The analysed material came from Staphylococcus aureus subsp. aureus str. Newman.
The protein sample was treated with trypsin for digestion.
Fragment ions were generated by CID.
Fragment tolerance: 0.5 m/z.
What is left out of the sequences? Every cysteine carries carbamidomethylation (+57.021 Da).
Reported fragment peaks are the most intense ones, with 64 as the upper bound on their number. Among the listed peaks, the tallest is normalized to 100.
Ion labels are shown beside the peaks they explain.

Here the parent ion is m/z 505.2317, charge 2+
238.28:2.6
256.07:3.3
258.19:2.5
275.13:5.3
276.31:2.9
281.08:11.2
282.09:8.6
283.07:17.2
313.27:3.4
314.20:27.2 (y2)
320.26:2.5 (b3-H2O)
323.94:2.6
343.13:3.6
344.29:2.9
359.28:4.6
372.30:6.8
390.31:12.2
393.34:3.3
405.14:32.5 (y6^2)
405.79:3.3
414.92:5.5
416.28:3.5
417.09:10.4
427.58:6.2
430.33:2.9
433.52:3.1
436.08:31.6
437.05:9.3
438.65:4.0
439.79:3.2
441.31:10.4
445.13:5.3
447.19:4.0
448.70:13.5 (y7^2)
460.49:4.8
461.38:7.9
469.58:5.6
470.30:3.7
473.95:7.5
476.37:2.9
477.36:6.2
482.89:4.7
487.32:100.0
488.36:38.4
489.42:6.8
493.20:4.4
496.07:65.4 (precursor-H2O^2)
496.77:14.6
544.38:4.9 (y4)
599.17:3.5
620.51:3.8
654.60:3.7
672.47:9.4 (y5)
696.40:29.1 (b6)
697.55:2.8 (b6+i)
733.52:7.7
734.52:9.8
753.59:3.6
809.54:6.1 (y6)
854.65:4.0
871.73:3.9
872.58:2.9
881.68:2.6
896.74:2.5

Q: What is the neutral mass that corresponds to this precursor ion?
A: Mass (neutral) 1008.449 Da, computed as (m/z − 1.00728) × 2.

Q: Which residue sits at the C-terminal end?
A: Residue: arginine (R).

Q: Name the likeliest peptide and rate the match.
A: ISHQDDER(+10) (95%)

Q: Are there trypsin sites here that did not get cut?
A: Zero missed sites.